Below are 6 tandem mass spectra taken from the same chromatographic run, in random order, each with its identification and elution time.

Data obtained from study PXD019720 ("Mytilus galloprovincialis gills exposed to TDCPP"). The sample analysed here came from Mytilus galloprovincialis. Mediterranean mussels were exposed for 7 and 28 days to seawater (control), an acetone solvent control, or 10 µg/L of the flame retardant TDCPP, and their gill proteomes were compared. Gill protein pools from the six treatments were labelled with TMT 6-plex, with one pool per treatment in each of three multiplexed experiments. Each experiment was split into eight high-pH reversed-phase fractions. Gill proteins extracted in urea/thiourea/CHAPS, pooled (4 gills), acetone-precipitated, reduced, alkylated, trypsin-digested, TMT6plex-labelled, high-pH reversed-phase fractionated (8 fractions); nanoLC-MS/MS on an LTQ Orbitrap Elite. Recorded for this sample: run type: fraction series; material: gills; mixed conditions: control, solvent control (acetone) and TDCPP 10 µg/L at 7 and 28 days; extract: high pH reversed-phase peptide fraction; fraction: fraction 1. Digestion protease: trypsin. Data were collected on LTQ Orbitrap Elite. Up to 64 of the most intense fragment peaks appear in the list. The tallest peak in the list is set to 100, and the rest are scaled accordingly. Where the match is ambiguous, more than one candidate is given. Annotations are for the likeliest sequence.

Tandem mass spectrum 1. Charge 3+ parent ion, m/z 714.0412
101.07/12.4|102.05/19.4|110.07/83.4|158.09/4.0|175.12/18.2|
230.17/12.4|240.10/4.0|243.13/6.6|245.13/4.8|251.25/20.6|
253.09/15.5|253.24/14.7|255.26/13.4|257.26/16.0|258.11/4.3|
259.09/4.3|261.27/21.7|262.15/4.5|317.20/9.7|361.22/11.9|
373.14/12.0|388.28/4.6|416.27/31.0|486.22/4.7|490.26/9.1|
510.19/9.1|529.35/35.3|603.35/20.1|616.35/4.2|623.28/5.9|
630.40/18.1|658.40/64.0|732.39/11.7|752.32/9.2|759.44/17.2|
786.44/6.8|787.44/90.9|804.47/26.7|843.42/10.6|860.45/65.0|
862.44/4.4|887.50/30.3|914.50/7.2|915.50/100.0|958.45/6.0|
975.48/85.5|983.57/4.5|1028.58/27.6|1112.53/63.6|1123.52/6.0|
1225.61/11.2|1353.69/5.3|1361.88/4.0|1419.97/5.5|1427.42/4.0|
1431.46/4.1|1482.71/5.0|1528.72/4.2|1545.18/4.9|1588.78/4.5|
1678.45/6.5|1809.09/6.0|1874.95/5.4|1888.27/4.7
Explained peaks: 175.12 = y1+, 262.15 = y2+, 361.22 = y3+, 490.26 = y4+, 603.35 = y5+, 732.39 = y6+, 860.45 = y7+, 975.48 = y8+, 1112.53 = y9+, 1225.61 = y10+, 1482.71 = y12+, 317.20 = b1+, 416.27 = b2+, 529.35 = b3+, 658.40 = b4+, 787.44 = b5+, 915.50 = b6+, 1028.58 = b7+, 158.09 = y1-NH3+, 245.13 = y2-NH3+, 843.42 = y7-NH3+, 958.45 = y8-NH3+, 388.28 = a2+, 630.40 = a4+, 759.44 = a5+, 887.50 = a6+, 240.10 = internal EQ-H2O, 243.13 = internal LE, 253.09 = internal HD, 258.11 = internal EQ, 259.09 = internal EE, 373.14 = internal DQE, 486.22 = internal DQEI, 510.19 = internal HDQE, 101.07 = Imm-Q, 102.05 = Imm-E, 110.07 = Imm-H, 230.17 = tag ion
Peptide call: (tmt)-SVLEEQIHDQEIEVSR
How sure: 99%
Recorded at 114.9 min

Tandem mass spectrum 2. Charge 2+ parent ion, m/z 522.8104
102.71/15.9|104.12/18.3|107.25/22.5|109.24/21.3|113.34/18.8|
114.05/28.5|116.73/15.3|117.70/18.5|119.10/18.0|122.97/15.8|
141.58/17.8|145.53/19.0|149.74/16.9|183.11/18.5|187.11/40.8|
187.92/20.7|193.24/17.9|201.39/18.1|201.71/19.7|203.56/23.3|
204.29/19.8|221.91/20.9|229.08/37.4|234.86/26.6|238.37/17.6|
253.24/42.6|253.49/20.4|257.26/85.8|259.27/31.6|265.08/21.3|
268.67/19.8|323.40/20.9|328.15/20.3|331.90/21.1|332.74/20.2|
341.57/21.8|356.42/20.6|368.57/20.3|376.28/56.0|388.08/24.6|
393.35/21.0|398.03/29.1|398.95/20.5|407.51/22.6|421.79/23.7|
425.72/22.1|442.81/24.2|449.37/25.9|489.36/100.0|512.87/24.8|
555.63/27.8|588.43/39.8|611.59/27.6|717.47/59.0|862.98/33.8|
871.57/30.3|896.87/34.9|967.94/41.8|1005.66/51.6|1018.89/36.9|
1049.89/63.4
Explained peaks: 376.28 = y1+, 489.36 = y2+, 588.43 = y3+, 717.47 = y4+, 114.05 = b1+, 229.08 = b2+, 328.15 = b3+
Peptide call: (ac)-ADVEVLK(tmt)
How sure: 99%
Recorded at 131.5 min

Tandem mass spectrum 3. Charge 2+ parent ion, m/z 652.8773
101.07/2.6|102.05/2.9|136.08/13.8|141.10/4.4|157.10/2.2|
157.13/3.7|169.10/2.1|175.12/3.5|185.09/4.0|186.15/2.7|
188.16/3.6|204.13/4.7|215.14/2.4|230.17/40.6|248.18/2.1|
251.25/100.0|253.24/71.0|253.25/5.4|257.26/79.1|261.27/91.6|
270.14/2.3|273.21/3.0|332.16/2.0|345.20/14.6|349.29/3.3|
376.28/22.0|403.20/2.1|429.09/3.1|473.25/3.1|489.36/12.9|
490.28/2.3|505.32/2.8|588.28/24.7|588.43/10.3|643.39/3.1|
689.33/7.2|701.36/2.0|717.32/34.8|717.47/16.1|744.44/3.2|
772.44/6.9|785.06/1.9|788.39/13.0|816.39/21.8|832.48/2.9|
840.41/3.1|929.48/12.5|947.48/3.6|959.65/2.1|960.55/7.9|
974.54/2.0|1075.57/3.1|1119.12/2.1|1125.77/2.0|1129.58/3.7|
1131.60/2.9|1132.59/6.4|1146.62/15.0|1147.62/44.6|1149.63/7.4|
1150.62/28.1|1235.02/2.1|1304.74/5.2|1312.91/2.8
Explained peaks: 376.28 = y1+, 489.36 = y2+, 588.43 = y3+, 717.47 = y4+, 960.55 = y6+, 345.20 = b1+, 473.25 = b2+, 588.28 = b3+, 717.32 = b4+, 816.39 = b5+, 929.48 = b6+, 689.33 = a4+, 788.39 = a5+, 1304.74 = parent+, 101.07 = Imm-Q, 102.05 = Imm-E, 230.17 = tag ion
Peptide call: (tmt)-DQDEVLK(tmt)
How sure: 99%
Recorded at 80.4 min

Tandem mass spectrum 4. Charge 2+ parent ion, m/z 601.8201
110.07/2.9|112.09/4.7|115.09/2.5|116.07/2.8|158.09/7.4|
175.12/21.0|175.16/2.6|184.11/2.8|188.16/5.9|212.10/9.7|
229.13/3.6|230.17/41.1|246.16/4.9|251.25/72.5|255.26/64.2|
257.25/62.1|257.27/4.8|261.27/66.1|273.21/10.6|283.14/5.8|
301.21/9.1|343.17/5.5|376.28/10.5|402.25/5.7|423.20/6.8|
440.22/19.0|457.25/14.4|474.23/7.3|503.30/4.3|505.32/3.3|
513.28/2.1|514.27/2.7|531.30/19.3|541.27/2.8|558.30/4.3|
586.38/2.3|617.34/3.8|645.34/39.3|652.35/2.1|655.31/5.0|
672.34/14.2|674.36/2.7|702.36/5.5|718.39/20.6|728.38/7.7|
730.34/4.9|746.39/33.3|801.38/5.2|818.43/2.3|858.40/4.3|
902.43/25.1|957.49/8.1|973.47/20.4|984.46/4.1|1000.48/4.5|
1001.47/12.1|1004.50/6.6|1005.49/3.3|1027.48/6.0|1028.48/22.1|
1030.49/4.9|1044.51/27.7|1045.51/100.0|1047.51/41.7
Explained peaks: 175.12 = y1+, 246.16 = y2+, 457.25 = y4+, 229.13 = y4++, 558.30 = y5+, 672.34 = y6+, 801.38 = y7+, 902.43 = y8+, 301.21 = b1+, 402.25 = b2+, 531.30 = b3+, 645.34 = b4+, 746.39 = b5+, 957.49 = b7+, 158.09 = y1-NH3+, 343.17 = y3-NH3+, 440.22 = y4-NH3+, 541.27 = y5-NH3+, 655.31 = y6-NH3+, 513.28 = b3-H2O+, 728.38 = b5-H2O+, 273.21 = a1+, 503.30 = a3+, 617.34 = a4+, 718.39 = a5+, 283.14 = internal PNA, 112.09 = Imm-R-NH3, 230.17 = tag ion
Peptide call: (tmt)-ATENTPNAR
How sure: 99%
Recorded at 25.5 min

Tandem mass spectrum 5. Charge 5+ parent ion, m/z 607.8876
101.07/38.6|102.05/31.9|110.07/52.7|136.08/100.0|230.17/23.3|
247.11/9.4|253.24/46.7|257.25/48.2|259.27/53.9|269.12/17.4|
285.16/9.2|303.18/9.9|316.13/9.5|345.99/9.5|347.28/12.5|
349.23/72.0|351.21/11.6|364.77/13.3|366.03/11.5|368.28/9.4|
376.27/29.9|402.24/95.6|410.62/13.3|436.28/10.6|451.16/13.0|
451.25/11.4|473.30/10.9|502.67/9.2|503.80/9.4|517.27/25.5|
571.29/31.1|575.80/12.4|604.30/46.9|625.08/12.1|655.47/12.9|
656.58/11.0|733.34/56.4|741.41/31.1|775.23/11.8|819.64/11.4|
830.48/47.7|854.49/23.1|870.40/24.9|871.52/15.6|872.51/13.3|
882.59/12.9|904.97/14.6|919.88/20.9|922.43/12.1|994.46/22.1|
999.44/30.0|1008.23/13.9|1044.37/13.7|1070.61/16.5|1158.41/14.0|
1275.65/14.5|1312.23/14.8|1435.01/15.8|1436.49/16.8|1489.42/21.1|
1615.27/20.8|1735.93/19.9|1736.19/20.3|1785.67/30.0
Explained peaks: 303.18 = y2+, 402.24 = y3+, 517.27 = y4+, 604.30 = y5+, 733.34 = y6+, 870.40 = y7+, 999.44 = y8+, 473.30 = b2+, 351.21 = b4++, 871.52 = b6+, 1070.61 = b8+, 741.41 = b5-NH3+, 854.49 = b6-NH3+, 101.07 = Imm-Q, 102.05 = Imm-E, 110.07 = Imm-H, 136.08 = Imm-Y, 230.17 = tag ion
Peptide call: (tmt)-SRLDGLQAQYDDEC(cam)REHESDVQR
How sure: 99%
Recorded at 80.6 min

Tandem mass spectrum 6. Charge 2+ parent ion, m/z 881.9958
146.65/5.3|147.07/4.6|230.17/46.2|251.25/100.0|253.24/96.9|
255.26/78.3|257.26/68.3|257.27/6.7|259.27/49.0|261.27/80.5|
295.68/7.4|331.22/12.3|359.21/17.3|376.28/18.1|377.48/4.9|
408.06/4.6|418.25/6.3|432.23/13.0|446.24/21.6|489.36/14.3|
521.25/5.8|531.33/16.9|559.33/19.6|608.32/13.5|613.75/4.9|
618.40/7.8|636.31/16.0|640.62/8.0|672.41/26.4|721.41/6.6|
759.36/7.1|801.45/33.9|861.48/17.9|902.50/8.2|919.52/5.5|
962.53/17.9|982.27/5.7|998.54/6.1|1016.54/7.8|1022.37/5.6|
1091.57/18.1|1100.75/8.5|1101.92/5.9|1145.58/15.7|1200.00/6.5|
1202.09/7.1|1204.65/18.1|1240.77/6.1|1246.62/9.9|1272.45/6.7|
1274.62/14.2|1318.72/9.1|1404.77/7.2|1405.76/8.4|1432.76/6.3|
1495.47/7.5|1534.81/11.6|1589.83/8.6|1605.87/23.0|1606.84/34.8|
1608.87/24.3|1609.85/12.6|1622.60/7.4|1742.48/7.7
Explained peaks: 376.28 = y1+, 489.36 = y2+, 618.40 = y3+, 861.48 = y5+, 962.53 = y6+, 1091.57 = y7+, 1204.65 = y8+, 1404.77 = y10+, 359.21 = b1+, 446.24 = b2+, 559.33 = b3+, 672.41 = b4+, 801.45 = b5+, 902.50 = b6+, 1016.54 = b7+, 1145.58 = b8+, 1274.62 = b9+, 998.54 = b7-H2O+, 331.22 = a1+, 418.25 = a2+, 531.33 = a3+, 230.17 = tag ion, 1405.76 = y10+ M+1
Peptide call: (tmt)-ESLLETNEEIK(tmt)
How sure: 99%
Recorded at 123.1 min